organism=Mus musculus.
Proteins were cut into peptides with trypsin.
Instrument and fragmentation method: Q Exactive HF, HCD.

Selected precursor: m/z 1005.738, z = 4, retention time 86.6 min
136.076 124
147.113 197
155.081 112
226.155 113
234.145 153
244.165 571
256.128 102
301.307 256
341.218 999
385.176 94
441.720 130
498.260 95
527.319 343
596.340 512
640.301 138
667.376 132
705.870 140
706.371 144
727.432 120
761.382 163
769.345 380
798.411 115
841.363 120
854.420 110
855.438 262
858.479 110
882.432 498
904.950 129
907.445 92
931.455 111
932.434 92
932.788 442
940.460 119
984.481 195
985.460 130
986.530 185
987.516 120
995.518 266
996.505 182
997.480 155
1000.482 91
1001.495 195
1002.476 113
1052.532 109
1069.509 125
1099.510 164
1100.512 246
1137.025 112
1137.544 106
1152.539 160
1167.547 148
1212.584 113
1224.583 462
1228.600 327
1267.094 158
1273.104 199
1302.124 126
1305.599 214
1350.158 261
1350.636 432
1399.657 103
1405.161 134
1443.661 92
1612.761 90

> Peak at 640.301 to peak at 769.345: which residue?
They sit 129.044 apart, and that matches glutamate (E) (residue mass 129.043).

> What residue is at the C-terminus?
K, that is, lysine.

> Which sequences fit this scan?
1. HISSSQELLGDGPPGPGSPMSRSQEYLLDEGMAPGTPPK	almost certain

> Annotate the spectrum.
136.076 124 imm Y
147.113 197 y1
155.081 112 int GP
226.155 113 y2-H2O
234.145 153 unknown
244.165 571 y2
256.128 102 int PGT
301.307 256 unknown
341.218 999 y3
385.176 94 b7++
441.720 130 b8++
498.260 95 b9++
527.319 343 unknown
596.340 512 y6
640.301 138 b6
667.376 132 y7
705.870 140 unknown
706.371 144 unknown
727.432 120 unknown
761.382 163 unknown
769.345 380 b7
798.411 115 y8
841.363 120 unknown
854.420 110 unknown
855.438 262 y9
858.479 110 unknown
882.432 498 b8
904.950 129 unknown
907.445 92 b19++
931.455 111 unknown
932.434 92 unknown
932.788 442 y27+++
940.460 119 unknown
984.481 195 y10
985.460 130 unknown
986.530 185 unknown
987.516 120 unknown
995.518 266 b9
996.505 182 unknown
997.480 155 unknown
1000.482 91 unknown
1001.495 195 unknown
1002.476 113 unknown
1052.532 109 b10
1069.509 125 unknown
1099.510 164 y11
1100.512 246 unknown
1137.025 112 unknown
1137.544 106 unknown
1152.539 160 y21++
1167.547 148 b11
1212.584 113 y12
1224.583 462 b12
1228.600 327 unknown
1267.094 158 unknown
1273.104 199 y24++
1302.124 126 unknown
1305.599 214 unknown
1350.158 261 y26++
1350.636 432 unknown
1399.657 103 unknown
1405.161 134 unknown
1443.661 92 unknown
1612.761 90 b17-NH3

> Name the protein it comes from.
Caskin-1 (Caskin1, Q6P9K8), residues 706 to 744.